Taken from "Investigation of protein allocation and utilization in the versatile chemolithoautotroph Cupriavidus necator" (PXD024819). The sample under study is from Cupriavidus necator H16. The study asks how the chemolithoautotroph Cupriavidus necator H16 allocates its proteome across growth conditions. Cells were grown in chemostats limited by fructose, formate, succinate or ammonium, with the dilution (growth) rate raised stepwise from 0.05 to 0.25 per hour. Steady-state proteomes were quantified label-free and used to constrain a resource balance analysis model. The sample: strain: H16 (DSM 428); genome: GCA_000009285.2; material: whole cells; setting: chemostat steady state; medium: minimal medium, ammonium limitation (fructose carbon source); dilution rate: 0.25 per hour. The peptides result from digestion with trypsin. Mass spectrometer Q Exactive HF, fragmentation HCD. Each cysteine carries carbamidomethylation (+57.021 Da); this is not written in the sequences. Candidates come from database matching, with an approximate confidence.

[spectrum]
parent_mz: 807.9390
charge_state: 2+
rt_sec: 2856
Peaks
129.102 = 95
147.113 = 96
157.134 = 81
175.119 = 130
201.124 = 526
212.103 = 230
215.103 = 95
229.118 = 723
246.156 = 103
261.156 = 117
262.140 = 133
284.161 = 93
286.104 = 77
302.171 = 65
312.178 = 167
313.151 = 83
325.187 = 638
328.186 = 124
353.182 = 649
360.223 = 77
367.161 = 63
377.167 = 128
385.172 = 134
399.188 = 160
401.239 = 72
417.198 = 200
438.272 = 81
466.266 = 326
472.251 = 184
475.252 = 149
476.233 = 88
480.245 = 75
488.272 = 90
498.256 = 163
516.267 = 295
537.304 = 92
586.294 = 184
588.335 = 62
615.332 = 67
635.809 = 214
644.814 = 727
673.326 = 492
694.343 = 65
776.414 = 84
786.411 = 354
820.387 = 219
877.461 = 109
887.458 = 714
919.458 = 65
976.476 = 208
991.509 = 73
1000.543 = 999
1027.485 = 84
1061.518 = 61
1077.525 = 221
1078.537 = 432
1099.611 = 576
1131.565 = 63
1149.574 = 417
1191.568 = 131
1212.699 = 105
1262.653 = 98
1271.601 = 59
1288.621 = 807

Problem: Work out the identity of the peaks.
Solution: 175.119 is y1 +R; 246.156 is y2 +A; 472.251 is y4 +PE; 586.294 is y5 +N; 673.326 is y6 +S; 786.411 is y7 +I; 887.458 is y8 +T; 1000.543 is y9 +L; 1099.611 is y10 +V; 1212.699 is y11 +L; 215.103 is b2 +VD; 516.267 is b5 +STL; 615.332 is b6 +V; 385.172 is b4-H2O; 498.256 is b5-H2O; 488.272 is a5; 284.161 is int. STL-H2O; 302.171 is int. STL; 401.239 is int. STLV; 417.198 is int. DSTL

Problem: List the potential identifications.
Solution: VDSTLVLTISNPEAR
Confidence in the match: 99%
Likely also present: DIVPNTGVCALVDDK, 2+, precursor 808.40. Ions: 147.113 is y1; 229.118 is b2; 262.140 is y2; 328.186 is b3; 377.167 is y3; 476.233 is y4; 820.387 is y7; 919.458 is y8; 976.476 is y9; 1027.485 is b10; 1077.525 is y10; 1191.568 is y11; 1288.621 is y12